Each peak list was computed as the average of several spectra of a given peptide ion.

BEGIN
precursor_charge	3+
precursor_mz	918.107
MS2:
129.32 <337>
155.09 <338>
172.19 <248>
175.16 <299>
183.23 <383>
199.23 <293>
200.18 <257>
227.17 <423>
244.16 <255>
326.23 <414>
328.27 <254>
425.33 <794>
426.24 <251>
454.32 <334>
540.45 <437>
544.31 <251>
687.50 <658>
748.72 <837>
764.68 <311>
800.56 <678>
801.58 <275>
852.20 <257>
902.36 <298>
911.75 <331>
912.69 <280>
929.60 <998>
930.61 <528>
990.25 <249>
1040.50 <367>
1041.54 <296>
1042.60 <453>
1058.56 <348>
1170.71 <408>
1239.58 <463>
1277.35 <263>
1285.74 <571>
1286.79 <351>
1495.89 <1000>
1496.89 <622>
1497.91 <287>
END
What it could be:
- QAPETTDENAAEPIDQLEIFDHIR: firm, 99%
Mods: none
Monoisotopic mass: 2751.2988 Da
Share of listed intensity explained: 65%
Bonds covered: 11 of 23
Order not fixed by the main ion series: Q1-A2, P3-E12, P13-I14, H22-I23
Ions assigned:
ion	m/z
y1	175.16
y3	425.33
y4	540.45
y5	687.50
y6	800.56
y7	929.60
y8	1042.60
y9	1170.71
y10	1285.74
y12	1495.89
y12(2+)	748.72
y22(2+)	1277.35
y22(3+)	852.20
b10-17	1040.50
b12-18	1239.58
a2	172.19
y6 M+1	801.58
y7 M+1	930.61
b10-17 M+1	1041.54
y10 M+1	1286.79
y12 M+1	1496.89

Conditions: Species: Zea mays. How were the ions fragmented? By HCD. Expect fragment mass errors of up to 0.5 m/z.